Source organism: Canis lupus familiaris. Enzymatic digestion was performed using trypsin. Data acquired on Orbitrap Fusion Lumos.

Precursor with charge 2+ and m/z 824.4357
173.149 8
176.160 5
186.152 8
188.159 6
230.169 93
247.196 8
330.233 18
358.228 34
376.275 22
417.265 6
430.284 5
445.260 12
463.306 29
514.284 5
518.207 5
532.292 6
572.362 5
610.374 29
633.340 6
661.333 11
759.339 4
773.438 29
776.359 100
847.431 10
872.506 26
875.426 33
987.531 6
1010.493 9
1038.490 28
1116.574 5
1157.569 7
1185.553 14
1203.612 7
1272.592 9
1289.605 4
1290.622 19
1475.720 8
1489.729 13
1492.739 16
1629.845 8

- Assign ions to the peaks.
  230.169 whole tag | 330.233 a1 | 358.228 b1 | 376.275 y1 | 417.265 a2 | 445.260 b2 | 463.306 y2 | 514.284 b3-H2O | 532.292 b3 | 610.374 y3 | 633.340 a4 | 661.333 b4 | 759.339 b5-NH3 | 773.438 y4 | 776.359 b5 | 847.431 a6 | 872.506 y5 | 875.426 b6 | 987.531 y6 | 1010.493 a7 | 1038.490 b7 | 1116.574 y7 | 1157.569 a8 | 1185.553 b8 | 1203.612 y8 | 1272.592 b9

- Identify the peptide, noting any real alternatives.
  {"[TMT6plex]-QSSEDVYFSK[TMT6plex]": "99%"}

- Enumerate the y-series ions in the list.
  y1, y2, y3, y4, y5, y6, y7 and y8.